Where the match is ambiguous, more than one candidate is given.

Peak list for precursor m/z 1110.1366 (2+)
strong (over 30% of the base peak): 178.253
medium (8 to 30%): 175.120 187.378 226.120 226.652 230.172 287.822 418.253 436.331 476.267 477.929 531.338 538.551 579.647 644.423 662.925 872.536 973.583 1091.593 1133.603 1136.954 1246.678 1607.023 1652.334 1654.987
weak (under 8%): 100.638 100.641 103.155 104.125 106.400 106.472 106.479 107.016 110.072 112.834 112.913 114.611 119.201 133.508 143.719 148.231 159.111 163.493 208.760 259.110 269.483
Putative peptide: (+229.16)-STLLVETLPASLQYGLER - 0.90
Modifications: a TMT 6/10/11-plex tag on the N-terminus
Chemical formula: C97[13C]4H168N23[15N]O31
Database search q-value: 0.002
Protein's organism: Desulfitobacterium hafniense
Precursor neutral mass: 2218.259 Da
Specificity: one end was not made by the enzyme
Interpreted peaks:
175.120: y1
1133.603: y10
1246.678: y11
418.253: b2
531.338: b3
644.423: b4
872.536: b6
973.583: b7
230.172: intact tag

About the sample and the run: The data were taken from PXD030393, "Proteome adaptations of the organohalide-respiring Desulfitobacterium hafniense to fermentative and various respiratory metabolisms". The material is from Desulfitobacterium hafniense DCB-2. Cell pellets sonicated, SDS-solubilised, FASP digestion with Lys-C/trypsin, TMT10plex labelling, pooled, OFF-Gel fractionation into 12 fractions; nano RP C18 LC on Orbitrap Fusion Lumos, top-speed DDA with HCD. The sample: strain: DCB-2; material: cells; extract: OFF-Gel peptide fraction; fraction: 02. Proteolytic enzyme: trypsin. Instrument: Orbitrap Fusion Lumos, HCD.